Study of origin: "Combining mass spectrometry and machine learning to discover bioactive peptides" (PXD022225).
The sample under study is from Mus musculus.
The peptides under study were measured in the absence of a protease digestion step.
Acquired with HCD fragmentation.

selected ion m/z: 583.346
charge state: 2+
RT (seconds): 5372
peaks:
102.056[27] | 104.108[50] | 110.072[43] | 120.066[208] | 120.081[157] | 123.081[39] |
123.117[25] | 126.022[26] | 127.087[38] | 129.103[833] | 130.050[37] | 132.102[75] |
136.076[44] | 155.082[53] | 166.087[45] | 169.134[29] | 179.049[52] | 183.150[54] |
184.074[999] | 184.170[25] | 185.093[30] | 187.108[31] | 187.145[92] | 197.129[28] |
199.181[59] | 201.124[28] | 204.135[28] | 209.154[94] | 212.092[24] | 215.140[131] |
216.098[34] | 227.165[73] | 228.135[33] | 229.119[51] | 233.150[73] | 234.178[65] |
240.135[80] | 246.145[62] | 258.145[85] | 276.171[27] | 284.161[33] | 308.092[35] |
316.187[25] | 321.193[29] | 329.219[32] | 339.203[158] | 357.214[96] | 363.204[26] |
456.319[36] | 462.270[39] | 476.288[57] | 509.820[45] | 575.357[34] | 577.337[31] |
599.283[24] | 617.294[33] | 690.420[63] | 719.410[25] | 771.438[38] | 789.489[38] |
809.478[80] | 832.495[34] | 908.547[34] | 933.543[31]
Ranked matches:
1. [+42.0106]-SKVSFKITLT, 0.99
Theoretical neutral mass: 1164.6754 Da
Share of listed intensity explained: 30%
Bond coverage: 7 of 9
Protein's organism: Mus musculus
Neutral mass: 1164.677 Da
Ion assignments:
120.066,y1
233.150,y2
809.478,y7
908.547,y8
130.050,b1
258.145,b2
357.214,b3
719.410,b6
832.495,b7
933.543,b8
215.140,y2-H2O
316.187,y3-H2O
509.820,y9-H2O 2+
240.135,b2-H2O
339.203,b3-H2O
102.056,a1
329.219,a3
363.204,internal SFK
456.319,internal KITL
462.270,internal KVSF
476.288,internal SFKI
120.081,immonium F